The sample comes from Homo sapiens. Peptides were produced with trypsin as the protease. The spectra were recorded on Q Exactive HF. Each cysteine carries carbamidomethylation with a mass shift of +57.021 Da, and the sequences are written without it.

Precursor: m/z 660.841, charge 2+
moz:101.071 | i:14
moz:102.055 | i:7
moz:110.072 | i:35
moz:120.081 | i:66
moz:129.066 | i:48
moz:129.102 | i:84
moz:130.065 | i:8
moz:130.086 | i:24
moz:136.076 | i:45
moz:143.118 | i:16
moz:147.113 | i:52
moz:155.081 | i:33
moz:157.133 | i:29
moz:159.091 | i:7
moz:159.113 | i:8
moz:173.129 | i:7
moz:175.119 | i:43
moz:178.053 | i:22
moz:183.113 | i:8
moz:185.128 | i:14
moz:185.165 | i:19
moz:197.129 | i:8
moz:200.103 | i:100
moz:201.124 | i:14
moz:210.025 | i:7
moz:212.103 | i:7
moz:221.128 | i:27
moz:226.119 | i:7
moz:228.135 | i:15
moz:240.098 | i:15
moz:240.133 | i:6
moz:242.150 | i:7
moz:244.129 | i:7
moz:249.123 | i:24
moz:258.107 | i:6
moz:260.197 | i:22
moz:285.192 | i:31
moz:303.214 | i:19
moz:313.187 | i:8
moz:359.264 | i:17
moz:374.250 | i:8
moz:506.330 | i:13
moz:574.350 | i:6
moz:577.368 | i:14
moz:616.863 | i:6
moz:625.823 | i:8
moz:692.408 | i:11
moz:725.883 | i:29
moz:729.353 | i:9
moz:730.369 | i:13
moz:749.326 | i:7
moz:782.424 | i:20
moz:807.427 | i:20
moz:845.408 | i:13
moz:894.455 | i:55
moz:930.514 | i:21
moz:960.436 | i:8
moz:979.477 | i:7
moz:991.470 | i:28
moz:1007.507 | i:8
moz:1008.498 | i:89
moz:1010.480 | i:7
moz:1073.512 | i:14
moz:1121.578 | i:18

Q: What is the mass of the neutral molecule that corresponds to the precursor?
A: 1319.667 Da, found by subtracting 1.00728 from the m/z and multiplying the difference by 2.

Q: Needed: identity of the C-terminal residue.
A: K (lysine).

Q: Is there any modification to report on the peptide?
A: Yes. Modification entry: deamidation on N7.

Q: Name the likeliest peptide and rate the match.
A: AGALNSN[Deamidated]DAFVLK (98%)

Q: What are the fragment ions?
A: a2 = 101.071 | imm F = 120.081 | b2 = 129.066 | y1-18 = 129.102 | y1-17 = 130.086 | y1 = 147.113 | int AL-28 = 157.133 | int AL = 185.128 | b3 = 200.103 | int LN = 228.135 | int GAL = 242.150 | y2 = 260.197 | a4 = 285.192 | b4 = 313.187 | y3 = 359.264 | y4 = 506.330 | y5 = 577.368 | y7 = 807.427 | y8 = 894.455 | y9-17 = 991.470 | y9 = 1008.498 | y10 = 1121.578

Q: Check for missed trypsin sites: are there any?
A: It has none.

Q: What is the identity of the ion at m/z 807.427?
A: Ion y7 is the peak at m/z 807.427: the last 7 residues (NDAFVLK), charge 1+.